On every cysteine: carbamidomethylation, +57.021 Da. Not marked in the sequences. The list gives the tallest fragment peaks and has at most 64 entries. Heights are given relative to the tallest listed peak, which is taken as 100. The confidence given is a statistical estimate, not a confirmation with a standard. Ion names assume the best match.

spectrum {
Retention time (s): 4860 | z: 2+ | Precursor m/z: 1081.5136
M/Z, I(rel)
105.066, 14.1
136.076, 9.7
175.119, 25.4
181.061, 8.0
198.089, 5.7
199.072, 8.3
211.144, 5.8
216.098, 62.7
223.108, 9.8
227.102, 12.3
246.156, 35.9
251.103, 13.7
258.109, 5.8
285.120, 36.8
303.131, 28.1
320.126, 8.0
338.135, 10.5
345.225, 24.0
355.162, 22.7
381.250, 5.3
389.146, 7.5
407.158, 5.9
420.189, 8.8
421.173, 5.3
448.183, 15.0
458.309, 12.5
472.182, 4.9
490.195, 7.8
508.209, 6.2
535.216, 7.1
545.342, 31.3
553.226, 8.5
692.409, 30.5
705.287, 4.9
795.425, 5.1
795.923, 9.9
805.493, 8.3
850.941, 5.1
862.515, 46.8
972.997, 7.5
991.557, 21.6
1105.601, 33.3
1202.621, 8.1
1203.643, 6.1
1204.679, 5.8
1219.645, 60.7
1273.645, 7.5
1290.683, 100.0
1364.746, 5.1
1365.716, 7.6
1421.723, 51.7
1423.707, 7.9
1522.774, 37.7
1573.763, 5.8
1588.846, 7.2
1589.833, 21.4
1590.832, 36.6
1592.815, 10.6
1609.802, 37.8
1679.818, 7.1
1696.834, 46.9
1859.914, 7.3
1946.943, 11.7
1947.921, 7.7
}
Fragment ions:
y1+ 175.119
y2+ 246.156
y3+ 345.225
y4+ 458.309
y5+ 545.342
y6+ 692.409
y7+ 805.493
y8+ 862.515
y9+ 991.557
y10+ 1105.601
y11+ 1219.645
y12+ 1290.683
y13+ 1421.723
y14+ 1522.774
y15+ 1609.802
y16+ 1696.834
y17+ 1859.914
y18+ 1946.943
b2+ 216.098
b3+ 303.131
b5+ 553.226
y11-NH3+ 1202.621
y12-NH3+ 1273.645
y16-NH3+ 1679.818
b2-H2O+ 198.089
b2-NH3+ 199.072
b3-H2O+ 285.120
b4-H2O+ 448.183
b5-H2O+ 535.216
internal-SY-CO 223.108
internal-SY 251.103
internal-STM 320.126
internal-SYS 338.135
internal-SSTM 407.158
imm. Y 136.076
Suggested sequence: SQSYSSTMANNEGLFSLVAR, probability 0.99
Chemical formula: C91H144N26O33S
Calculated mass: 2161.0110 Da
Mass error: +0.8 ppm
Source protein: Nicotinamide N-methyltransferase (NNMT, P40261)
Location: 239-258
Precursor neutral mass: 2161.013 Da
Residues whose order the peaks leave open: S1-Q2

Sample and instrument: The sample comes from Homo sapiens. Experimental condition: material: liver tissue; method: LC-MS/MS, Q Exactive HF. Ion dissociation was performed by HCD.